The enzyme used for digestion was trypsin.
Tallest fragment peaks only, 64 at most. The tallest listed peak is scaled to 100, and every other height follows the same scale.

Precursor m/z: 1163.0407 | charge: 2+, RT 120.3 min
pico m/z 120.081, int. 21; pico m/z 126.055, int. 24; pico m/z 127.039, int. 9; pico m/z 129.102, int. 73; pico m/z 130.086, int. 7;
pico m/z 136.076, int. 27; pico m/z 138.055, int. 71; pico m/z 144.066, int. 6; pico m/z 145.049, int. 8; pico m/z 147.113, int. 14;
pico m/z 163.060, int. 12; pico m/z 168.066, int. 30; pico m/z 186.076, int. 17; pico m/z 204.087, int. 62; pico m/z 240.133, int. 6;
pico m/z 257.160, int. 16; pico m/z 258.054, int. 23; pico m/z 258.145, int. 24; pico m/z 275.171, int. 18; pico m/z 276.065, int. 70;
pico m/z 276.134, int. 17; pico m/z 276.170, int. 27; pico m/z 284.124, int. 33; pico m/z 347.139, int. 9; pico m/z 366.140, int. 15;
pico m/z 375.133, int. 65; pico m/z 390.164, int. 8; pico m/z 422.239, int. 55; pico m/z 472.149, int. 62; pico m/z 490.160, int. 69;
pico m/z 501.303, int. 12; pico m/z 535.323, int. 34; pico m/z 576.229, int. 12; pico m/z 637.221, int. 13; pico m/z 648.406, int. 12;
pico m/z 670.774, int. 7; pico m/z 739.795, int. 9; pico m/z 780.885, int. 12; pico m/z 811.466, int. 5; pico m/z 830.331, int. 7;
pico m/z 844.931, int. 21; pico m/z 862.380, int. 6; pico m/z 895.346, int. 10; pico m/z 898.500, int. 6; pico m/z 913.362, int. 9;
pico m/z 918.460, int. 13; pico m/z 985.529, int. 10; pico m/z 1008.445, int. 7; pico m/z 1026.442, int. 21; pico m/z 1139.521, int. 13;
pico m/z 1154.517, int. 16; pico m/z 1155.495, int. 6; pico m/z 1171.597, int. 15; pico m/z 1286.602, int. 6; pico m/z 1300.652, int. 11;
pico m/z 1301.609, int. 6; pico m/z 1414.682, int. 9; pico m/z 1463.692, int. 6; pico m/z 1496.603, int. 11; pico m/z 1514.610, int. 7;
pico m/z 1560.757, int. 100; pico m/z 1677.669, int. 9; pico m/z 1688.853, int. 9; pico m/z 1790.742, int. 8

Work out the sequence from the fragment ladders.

The precursor, m/z 1163.0407 with charge state 2+, has neutral mass 2324.067 Da.

The y-ion series, read from the C-terminus, with a start of 19.018 (water plus a proton):
y1 147.113: +128.095 = K
y2 275.171: +128.058 = Q
y3 422.239: +147.068 = F
y4 535.323: +113.084 = L/I
y5 648.406: +113.083 = L/I
y6 811.466: +163.060 = Y
y7 898.500: +87.034 = S
y8 985.529: +87.029 = S
y 1171.597: +186.068 = tentatively W, or A + D, or E + G, order unknown
y 1300.652: +129.055 = E
y 1560.757: +260.105 = tentatively L/I + M(+15.99), or P + Y, order unknown
y 1688.853: +128.096 = K
The whole peptide (MH+) lies 636.22 above the last y ion, matching a gap of unknown composition

For the b series, read from the N-terminus and start from a proton (1.007):
b2 276.065: +275.058 = tentatively C(+57.02) + D, order unknown
b3 375.133: +99.068 = V
b4 490.160: +115.027 = D
b5 637.221: +147.061 = F
b7 862.380: +225.159 = tentatively K + P, order unknown
b 1514.610: +652.230 = a gap of unknown composition
b 1677.669: +163.059 = Y
b 1790.742: +113.073 = L/I

From b 862.380, y 1560.757 and the neutral mass: 97.06 = P
From b 862.380, y 1300.652 and the neutral mass: 163.05 = Y

What the steps support is (275.058 Da)VDFKPYE(186.068 Da)SSYLLFQK; they leave the rest open. Leu and Ile weigh the same, so both are written L.

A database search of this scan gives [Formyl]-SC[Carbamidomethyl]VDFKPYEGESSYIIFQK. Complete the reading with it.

Gap 275.058 -> [Formyl]-SC[Carbamidomethyl] (275.058)
Gap 186.068 -> GE (186.064)
The peptide's calculated mass is 2324.067 Da.

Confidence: 90%
What each peak is:
m/z 147.113: y1
m/z 275.171: y2
m/z 422.239: y3
m/z 535.323: y4
m/z 648.406: y5
m/z 811.466: y6
m/z 898.500: y7
m/z 985.529: y8
m/z 1171.597: y10
m/z 1300.652: y11
m/z 1463.692: y12
m/z 1560.757: y13
m/z 780.885: y13^2
m/z 1688.853: y14
m/z 844.931: y14^2
m/z 918.460: y15^2
m/z 276.065: b2
m/z 375.133: b3
m/z 490.160: b4
m/z 637.221: b5
m/z 862.380: b7
m/z 670.774: b11^2
m/z 1514.610: b13
m/z 1677.669: b14
m/z 1790.742: b15
m/z 129.102: y1-18
m/z 130.086: y1-17
m/z 257.160: y2-18
m/z 258.145: y2-17
m/z 258.054: b2-18
m/z 472.149: b4-18
m/z 1496.603: b13-18
m/z 830.331: b14-18^2
m/z 347.139: a3
m/z 1154.517: precursor-17^2
m/z 276.134: FQ internal
m/z 276.170: FK internal
m/z 390.164: PYE internal
m/z 576.229: PYEGE internal
m/z 120.081: imm(F)
m/z 136.076: imm(Y)